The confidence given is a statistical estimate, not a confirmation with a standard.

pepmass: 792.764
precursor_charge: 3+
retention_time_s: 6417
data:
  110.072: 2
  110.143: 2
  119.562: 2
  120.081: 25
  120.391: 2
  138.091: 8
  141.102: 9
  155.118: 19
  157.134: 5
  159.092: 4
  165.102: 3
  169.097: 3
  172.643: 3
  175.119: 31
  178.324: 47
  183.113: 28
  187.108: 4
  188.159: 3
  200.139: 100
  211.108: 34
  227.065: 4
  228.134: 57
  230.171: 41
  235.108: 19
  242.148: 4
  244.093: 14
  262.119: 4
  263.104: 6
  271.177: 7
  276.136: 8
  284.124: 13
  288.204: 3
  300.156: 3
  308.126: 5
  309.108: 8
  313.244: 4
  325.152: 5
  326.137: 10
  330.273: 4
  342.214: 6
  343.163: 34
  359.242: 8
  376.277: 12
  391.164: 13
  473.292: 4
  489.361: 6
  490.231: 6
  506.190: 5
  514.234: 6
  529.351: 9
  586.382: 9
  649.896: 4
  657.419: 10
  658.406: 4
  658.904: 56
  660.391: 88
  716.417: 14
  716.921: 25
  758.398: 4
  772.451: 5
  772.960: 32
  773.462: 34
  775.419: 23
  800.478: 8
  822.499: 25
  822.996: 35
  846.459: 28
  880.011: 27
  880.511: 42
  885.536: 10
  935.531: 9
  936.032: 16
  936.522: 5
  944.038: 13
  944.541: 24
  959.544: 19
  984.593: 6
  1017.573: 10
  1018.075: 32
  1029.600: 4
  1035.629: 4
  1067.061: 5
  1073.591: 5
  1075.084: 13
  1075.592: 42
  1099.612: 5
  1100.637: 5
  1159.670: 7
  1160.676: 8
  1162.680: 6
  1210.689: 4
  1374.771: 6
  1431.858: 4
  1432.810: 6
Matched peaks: 120.08 [Imm-F] | 175.12 [y1] | 200.14 [a2] | 211.11 [b2-NH3] | 228.13 [b2] | 230.17 [whole tag] | 235.11 [int DF-CO] | 244.09 [int QD] | 263.10 [int DF] | 271.18 [y2-NH3] | 276.14 [int FQ] | 288.20 [y2] | 300.16 [int LAD] | 325.15 [b3-H2O] | 326.14 [b3-NH3] | 342.21 [y3-NH3] | 343.16 [b3] | 359.24 [y3] | 391.16 [int DFQ] | 473.29 [int DK(tmt)] | 490.23 [b4] | 506.19 [int DFQD] | 529.35 [y5] | 586.38 [int LDK(tmt)] | 649.90 [y10-H2O++] | 657.42 [int DK(tmt)LA] | 658.90 [y10++] | 660.39 [y6] | 716.42 [y11++] | 758.40 [y7-NH3] | 772.96 [y12++] | 773.46 [y12++ isotope] | 775.42 [y7] | 822.50 [y13++] | 823.00 [y13++ isotope] | 846.46 [y8] | 880.01 [y14++] | 880.51 [y14++ isotope] | 935.53 [y15-NH3++] | 936.03 [y15-NH3++ isotope] | 944.04 [y15++] | 944.54 [y15++ isotope] | 959.54 [y9] | 1017.57 [y16++] | 1075.08 [y17++]
Assignment: NLDFQDVLDK(tmt)LADMGIAIR
Match confidence: 99%
Could also be: none
Molecular formula: C102[13C]4H175N26[15N]O32S; Intensity explained: 70%; Bond coverage: 16 of 18; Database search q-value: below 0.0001; Measured neutral mass: 2375.270 Da

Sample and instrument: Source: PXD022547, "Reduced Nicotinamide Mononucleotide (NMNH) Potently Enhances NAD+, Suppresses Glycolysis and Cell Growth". Source species: Homo sapiens. Sample conditions: material: cultured cells. The digest was prepared with trypsin. The instrument in this experiment was Orbitrap Fusion Lumos; ions were fragmented by HCD.